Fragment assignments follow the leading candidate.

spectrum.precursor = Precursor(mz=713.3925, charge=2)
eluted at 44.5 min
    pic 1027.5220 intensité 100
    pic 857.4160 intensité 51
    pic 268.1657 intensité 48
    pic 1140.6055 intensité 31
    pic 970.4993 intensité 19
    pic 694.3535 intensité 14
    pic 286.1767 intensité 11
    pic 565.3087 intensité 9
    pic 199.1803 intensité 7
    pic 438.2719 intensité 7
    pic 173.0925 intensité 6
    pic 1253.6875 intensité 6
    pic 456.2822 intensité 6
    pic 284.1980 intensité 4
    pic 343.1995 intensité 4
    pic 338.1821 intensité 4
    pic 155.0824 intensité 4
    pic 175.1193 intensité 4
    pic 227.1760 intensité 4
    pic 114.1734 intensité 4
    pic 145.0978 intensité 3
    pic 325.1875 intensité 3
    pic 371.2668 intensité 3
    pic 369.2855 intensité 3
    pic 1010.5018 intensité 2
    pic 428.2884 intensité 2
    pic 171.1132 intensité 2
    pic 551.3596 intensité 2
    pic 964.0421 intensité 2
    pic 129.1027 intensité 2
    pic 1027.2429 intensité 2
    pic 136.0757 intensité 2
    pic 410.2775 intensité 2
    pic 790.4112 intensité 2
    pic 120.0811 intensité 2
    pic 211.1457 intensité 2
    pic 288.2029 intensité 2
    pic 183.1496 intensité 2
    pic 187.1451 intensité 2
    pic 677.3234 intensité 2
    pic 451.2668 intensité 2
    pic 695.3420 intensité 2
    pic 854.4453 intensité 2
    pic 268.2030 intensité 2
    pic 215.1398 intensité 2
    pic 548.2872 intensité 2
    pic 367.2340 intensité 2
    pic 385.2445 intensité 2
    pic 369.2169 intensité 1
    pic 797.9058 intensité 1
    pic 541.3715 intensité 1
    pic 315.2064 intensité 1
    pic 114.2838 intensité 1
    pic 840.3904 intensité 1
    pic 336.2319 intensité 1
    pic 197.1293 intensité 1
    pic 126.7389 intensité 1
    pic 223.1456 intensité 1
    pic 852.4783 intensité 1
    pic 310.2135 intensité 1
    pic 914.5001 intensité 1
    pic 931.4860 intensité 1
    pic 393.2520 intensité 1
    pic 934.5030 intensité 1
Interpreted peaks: Imm-Y 136.0757, a2 145.0978, b2-18 155.0824, internal-LG 171.1132, b2 173.0925, y1 175.1193, internal-TL-28 187.1451, internal-TL-18 197.1293, internal-LL-28 199.1803, internal-TL 215.1398, internal-LL 227.1760, b3-18 268.1657, internal-LLG 284.1980, b3 286.1767, y2 338.1821, internal-TLLG 385.2445, a5 428.2884, b5-18 438.2719, y3 451.2668, b5 456.2822, y4-17 548.2872, b6-18 551.3596, y4 565.3087, y5-17 677.3234, y5 694.3535, y6-17 840.3904, y6 857.4160, y7 970.4993, y8-17 1010.5018, y8 1027.5220, y9 1140.6055, y10 1253.6875
Likeliest peptide: ATLLGIYENLYR [0.99]
Modified residues: none | Elemental formula: C66H104N16O19 | Error: +2.9 ppm | Share of listed intensity explained: 86% | Bonds covered: 10 of 11 | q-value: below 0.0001 | Source protein: RagB/SusD domain-containing protein (Celly_0666, F0RB99) | Protein positions: 50-61 | Organism: Cellulophaga lytica | Measured neutral mass: 1424.770 Da | Residues whose order the peaks leave open: A1-T2

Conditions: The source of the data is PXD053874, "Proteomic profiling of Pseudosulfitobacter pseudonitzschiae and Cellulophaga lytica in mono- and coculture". Species listed for the study: Cellulophaga lytica and Pseudosulfitobacter pseudonitzschiae. The sample: material: cells from agar colonies; medium: RMAR agar (1.2% agar). Enzyme: trypsin. Data were collected with HCD fragmentation on Orbitrap Exploris 480.